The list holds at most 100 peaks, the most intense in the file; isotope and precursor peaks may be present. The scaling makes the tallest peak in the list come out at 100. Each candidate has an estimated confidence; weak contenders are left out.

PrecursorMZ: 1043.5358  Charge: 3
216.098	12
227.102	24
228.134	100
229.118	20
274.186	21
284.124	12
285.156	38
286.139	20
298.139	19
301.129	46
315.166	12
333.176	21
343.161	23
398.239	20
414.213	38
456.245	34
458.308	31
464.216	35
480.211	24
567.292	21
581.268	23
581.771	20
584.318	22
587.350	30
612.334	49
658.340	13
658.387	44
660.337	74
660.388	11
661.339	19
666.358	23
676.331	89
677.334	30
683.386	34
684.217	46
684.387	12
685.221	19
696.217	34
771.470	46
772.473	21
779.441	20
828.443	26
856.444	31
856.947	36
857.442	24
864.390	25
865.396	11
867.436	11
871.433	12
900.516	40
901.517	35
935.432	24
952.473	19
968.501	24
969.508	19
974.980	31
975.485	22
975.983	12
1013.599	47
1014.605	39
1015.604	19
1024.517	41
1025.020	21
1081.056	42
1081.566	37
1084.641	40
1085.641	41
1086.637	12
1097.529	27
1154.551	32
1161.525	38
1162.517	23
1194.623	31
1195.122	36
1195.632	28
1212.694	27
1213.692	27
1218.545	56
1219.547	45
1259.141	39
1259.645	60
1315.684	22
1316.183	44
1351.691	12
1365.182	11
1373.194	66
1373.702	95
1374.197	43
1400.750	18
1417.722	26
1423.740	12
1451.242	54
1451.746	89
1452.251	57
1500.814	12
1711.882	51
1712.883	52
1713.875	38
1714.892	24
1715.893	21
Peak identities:
228.134 b2
274.186 y2
285.156 b3
315.166 internal VSQ
458.308 y4
587.350 y5
612.334 b6
658.387 y6
771.470 y7
772.473 y7 isotope
867.436 y16 2+
900.516 y8
901.517 y8 isotope
968.501 b9
969.508 b9 isotope
974.980 y18 2+
975.485 y18 2+ isotope
975.983 y18 2+ 2nd isotope
1013.599 y9
1014.605 y9 isotope
1015.604 y9 2nd isotope
1024.517 y19 2+
1025.020 y19 2+ isotope
1081.056 y20 2+
1081.566 y20 2+ isotope
1084.641 y10
1085.641 y10 isotope
1086.637 y10 2nd isotope
1194.623 y22 2+
1195.122 y22 2+ isotope
1195.632 y22 2+ 2nd isotope
1212.694 y11
1213.692 y11 isotope
1259.141 y23 2+
1259.645 y23 2+ isotope
1315.684 y24 2+
1316.183 y24 2+ isotope
1373.194 y25 2+
1373.702 y25 2+ isotope
1374.197 y25 2+ 2nd isotope
1451.242 y27 2+
1451.746 y27 2+ isotope
1452.251 y27 2+ 2nd isotope
First choice: NLGVDIENLIVSQPDTGEQALEIAEALVR with a sodium ion in place of a proton (+21.982 Da) (unlocalised)
P(correct): 90%
Source protein: Protein RecA (recA, A3DEA3)
Species: Acetivibrio thermocellus
Observed mass: 3127.586 Da

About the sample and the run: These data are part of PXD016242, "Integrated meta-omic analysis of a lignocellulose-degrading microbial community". Experimental condition: organism: SEM1b microbial consortium (Ruminiclostridium thermocellum, Coprothermobacter proteolyticus, Methanothermobacter thermautotrophicus and others); material: cells from culture; medium: spruce cellulose medium; time: 18 h. Digestion: trypsin. Acquisition: HCD on Q Exactive.